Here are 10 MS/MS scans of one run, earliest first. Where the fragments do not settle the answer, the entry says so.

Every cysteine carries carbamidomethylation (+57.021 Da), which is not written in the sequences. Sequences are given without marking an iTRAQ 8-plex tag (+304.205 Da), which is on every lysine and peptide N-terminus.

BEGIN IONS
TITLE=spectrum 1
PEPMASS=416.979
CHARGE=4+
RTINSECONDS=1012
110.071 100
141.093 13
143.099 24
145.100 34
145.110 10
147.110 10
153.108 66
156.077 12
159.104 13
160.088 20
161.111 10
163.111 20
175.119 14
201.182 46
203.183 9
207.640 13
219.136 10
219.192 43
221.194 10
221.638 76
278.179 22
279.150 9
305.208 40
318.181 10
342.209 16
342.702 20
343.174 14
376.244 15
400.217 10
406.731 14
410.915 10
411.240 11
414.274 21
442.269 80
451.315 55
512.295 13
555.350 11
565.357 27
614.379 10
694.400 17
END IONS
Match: HLQECNQK
Confidence in the match: 0.95
Marked peaks:
| m/z | ion |
|---|---|
| 451.32 | y1 |
| 442.27 | b1 |
| 221.64 | b1++ |
| 555.35 | b2 |
| 278.18 | b2++ |
| 342.21 | b3++ |
| 406.73 | b4++ |
| 414.27 | a1 |
| 110.07 | imm. H |
| 305.21 | intact tag |

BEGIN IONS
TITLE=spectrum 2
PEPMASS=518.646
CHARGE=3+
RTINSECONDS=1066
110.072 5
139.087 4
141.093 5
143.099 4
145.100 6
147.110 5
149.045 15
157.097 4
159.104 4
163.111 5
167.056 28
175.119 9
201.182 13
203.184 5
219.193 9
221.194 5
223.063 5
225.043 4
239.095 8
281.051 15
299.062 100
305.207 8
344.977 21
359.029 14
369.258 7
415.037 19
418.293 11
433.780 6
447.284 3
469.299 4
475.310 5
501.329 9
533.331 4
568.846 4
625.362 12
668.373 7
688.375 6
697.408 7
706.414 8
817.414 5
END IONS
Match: KEAQAVSGR
Confidence in the match: 0.90
Marked peaks:
| m/z | ion |
|---|---|
| 175.12 | y1 |
| 688.38 | y7 |
| 817.41 | y8 |
| 369.26 | b1++ |
| 433.78 | b2++ |
| 469.30 | b3++ |
| 533.33 | b4++ |
| 568.85 | b5++ |

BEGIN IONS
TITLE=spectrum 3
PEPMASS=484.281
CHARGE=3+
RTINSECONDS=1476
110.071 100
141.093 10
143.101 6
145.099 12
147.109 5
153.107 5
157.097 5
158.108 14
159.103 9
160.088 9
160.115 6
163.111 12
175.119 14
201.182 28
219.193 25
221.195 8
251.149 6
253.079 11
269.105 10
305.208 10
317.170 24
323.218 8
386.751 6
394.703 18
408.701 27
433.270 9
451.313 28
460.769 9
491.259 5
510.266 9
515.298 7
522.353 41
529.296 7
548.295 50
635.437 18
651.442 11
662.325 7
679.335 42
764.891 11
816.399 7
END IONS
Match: QDMHLAK
Confidence in the match: 0.99
Marked peaks:
| m/z | ion |
|---|---|
| 451.31 | y1 |
| 522.35 | y2 |
| 635.44 | y3 |
| 386.75 | y4++ |
| 433.27 | b1 |
| 548.30 | b2 |
| 679.34 | b3 |
| 816.40 | b4 |
| 408.70 | b4++ |
| 251.15 | internal HL |
| 269.11 | internal MH |
| 110.07 | imm. H |
| 305.21 | intact tag |

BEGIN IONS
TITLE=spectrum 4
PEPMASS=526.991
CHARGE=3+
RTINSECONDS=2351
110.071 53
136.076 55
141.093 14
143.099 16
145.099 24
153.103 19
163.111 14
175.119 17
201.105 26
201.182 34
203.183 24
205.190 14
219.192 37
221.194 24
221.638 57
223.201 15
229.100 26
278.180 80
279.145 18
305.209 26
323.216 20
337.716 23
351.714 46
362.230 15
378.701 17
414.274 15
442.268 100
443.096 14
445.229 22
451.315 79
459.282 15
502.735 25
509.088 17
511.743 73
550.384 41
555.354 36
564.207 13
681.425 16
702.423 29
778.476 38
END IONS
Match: HIFVPMVK
Confidence in the match: 0.99
Marked peaks:
| m/z | ion |
|---|---|
| 451.32 | y1 |
| 550.38 | y2 |
| 681.43 | y3 |
| 778.48 | y4 |
| 442.27 | b1 |
| 221.64 | b1++ |
| 555.35 | b2 |
| 278.18 | b2++ |
| 702.42 | b3 |
| 351.71 | b3++ |
| 414.27 | a1 |
| 201.11 | internal PM-CO |
| 229.10 | internal PM |
| 110.07 | imm. H |
| 305.21 | intact tag |

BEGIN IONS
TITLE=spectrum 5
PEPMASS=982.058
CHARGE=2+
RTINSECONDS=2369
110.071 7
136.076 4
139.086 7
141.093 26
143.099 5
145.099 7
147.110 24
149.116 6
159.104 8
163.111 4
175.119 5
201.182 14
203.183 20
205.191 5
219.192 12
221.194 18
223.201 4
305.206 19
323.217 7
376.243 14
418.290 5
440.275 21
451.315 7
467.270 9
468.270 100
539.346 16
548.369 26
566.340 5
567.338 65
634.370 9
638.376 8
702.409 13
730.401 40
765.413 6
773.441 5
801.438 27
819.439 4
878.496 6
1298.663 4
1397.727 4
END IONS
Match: TLDMLHEATVPK
Confidence in the match: 0.90
Marked peaks:
| m/z | ion |
|---|---|
| 451.32 | y1 |
| 548.37 | y2 |
| 634.37 | b3 |
| 765.41 | b4 |
| 878.50 | b5 |
| 1298.66 | b9-H2O |
| 1397.73 | b10-H2O |
| 110.07 | imm. H |

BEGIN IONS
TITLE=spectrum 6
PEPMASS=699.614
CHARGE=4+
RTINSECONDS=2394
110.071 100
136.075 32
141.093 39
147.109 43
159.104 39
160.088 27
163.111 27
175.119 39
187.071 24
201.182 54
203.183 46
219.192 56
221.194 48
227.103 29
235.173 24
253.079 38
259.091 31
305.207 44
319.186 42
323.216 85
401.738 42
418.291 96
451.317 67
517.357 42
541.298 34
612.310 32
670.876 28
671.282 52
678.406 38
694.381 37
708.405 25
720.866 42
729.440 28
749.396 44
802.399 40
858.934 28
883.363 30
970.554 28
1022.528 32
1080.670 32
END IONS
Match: SEIDPVTEQHYILPEECK
Confidence in the match: 0.90
Marked peaks:
| m/z | ion |
|---|---|
| 451.32 | y1 |
| 749.40 | b4 |
| 720.87 | b10++ |
| 802.40 | b11++ |
| 858.93 | b12++ |
| 110.07 | imm. H |
| 136.08 | imm. Y |

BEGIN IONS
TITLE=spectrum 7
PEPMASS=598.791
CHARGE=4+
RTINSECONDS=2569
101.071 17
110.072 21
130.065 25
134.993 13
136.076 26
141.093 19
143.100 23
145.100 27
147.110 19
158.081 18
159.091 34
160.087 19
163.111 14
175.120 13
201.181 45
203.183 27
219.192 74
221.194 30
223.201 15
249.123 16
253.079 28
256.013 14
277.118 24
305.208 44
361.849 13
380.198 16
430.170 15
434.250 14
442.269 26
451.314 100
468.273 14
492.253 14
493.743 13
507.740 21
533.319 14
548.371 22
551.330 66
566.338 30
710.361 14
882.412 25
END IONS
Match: HPECWPINTAGDAFYGPR
Confidence in the match: 0.90
Marked peaks:
| m/z | ion |
|---|---|
| 175.12 | y1 |
| 492.25 | y4 |
| 710.36 | y6 |
| 882.41 | y8 |
| 442.27 | b1 |
| 507.74 | b5++ |
| 110.07 | imm. H |
| 136.08 | imm. Y |
| 159.09 | imm. W |

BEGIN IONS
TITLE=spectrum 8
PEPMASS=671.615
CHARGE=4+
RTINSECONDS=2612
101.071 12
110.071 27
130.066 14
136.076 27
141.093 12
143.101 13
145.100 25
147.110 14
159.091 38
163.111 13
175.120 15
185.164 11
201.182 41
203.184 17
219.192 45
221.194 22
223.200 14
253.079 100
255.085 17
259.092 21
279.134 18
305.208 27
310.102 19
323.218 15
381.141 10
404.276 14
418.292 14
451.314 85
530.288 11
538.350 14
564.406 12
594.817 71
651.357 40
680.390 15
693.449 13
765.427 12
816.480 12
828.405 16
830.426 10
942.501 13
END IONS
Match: RPQSSAQEIVAGM[Oxidation]WEELK
Confidence in the match: 0.90
Marked peaks:
| m/z | ion |
|---|---|
| 451.31 | y1 |
| 564.41 | y2 |
| 693.45 | y3 |
| 530.29 | b7++ |
| 594.82 | b8++ |
| 651.36 | b9++ |
| 101.07 | imm. Q |
| 159.09 | imm. W |

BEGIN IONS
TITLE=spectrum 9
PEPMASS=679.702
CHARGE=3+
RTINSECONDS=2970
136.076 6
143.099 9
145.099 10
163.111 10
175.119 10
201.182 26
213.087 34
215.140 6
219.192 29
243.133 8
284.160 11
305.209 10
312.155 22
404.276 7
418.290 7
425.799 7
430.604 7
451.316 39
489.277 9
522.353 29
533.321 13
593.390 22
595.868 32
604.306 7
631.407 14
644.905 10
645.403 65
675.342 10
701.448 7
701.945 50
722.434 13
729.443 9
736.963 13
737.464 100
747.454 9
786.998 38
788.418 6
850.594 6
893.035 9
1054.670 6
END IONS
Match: VEITLQTCLADSNLR
Confidence in the match: 0.90
Marked peaks:
| m/z | ion |
|---|---|
| 175.12 | y1 |
| 489.28 | y4 |
| 604.31 | y5 |
| 675.34 | y6 |
| 788.42 | y7 |
| 404.28 | b1 |
| 533.32 | b2 |
| 747.45 | b4 |
| 729.44 | b4-H2O |

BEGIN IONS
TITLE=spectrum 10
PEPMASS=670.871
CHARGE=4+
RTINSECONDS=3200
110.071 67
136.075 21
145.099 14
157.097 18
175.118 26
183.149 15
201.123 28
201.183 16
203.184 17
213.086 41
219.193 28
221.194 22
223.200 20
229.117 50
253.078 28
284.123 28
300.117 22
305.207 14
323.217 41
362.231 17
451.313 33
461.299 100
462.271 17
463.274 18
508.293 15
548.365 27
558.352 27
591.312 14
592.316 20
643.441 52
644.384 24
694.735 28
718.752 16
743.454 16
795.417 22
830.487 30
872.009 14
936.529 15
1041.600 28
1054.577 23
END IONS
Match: IDSPDAPLEGTIISHSVWGILR
Confidence in the match: 0.60
Marked peaks:
| m/z | ion |
|---|---|
| 175.12 | y1 |
| 644.38 | y5 |
| 743.45 | y6 |
| 830.49 | y7 |
| 1054.58 | y9 |
| 110.07 | imm. H |

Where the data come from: Source organism: Penaeus vannamei. Conditions of this sample: material: hepatopancreas; treatment: white spot syndrome virus infection; time: 12 h post infection. Cleaved with trypsin. Instrument | Q Exactive HF.